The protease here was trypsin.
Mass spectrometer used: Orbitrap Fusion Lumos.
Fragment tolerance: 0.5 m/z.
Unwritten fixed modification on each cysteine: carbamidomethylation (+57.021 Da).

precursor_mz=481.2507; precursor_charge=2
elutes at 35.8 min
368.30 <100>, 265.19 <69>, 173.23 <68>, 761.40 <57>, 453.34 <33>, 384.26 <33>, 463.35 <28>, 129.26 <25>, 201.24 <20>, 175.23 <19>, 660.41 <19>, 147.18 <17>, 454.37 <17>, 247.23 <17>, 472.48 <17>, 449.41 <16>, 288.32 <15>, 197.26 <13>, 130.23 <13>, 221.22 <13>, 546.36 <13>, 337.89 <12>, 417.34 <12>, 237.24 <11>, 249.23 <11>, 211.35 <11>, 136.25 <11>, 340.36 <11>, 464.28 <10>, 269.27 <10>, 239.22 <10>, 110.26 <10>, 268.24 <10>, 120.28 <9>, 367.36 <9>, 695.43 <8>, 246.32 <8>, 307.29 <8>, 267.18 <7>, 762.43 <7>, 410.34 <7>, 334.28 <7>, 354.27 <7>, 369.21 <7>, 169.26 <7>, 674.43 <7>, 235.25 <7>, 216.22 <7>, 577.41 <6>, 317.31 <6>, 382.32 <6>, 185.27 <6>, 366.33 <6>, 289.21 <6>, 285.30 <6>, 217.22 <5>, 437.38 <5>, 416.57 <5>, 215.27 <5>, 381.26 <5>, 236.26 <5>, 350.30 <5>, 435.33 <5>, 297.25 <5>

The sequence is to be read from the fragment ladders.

For precursor m/z 481.2507 and charge 2+: neutral mass 960.487 Da.

Series: y; read from: C-terminus; start: water plus a proton (19.018):
y1 175.23: +156.21 = R
y2 288.32: +113.09 = L/I
y3 417.34: +129.02 = E
y4 546.36: +129.02 = E
y5 660.41: +114.05 = N
y6 761.40: +100.99 = T
Taking the last y ion from MH+ leaves 200.09 = a gap (could be A + E, or L/I + S, or T + V, in either order)

From the N-terminus, the b series, with one proton (1.007) as its origin:
b2 201.24: +200.23 = a gap (could be A + E, or L/I + S, or T + V, in either order)
b 674.43: +473.19 = an open gap
Spacing between the final b ion and MH+ minus water: 269.05 = a gap (could be L/I + R, in either order)

Reading, N- to C-terminus: [200.23 Da]TNEELR (unresolved stretches are given as masses). L is written for L/I.

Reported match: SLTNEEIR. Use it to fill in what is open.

200.23 = SL (calculated 200.116)
Peptide mass: 960.488 Da (calculated).

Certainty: very strong, 99%
What each peak is: 175.23 [y1], 288.32 [y2], 417.34 [y3], 546.36 [y4], 660.41 [y5], 761.40 [y6], 381.26 [y6++], 201.24 [b2], 674.43 [b6], 173.23 [a2], 472.48 [parent-H2O++], 762.43 [y6 isotope]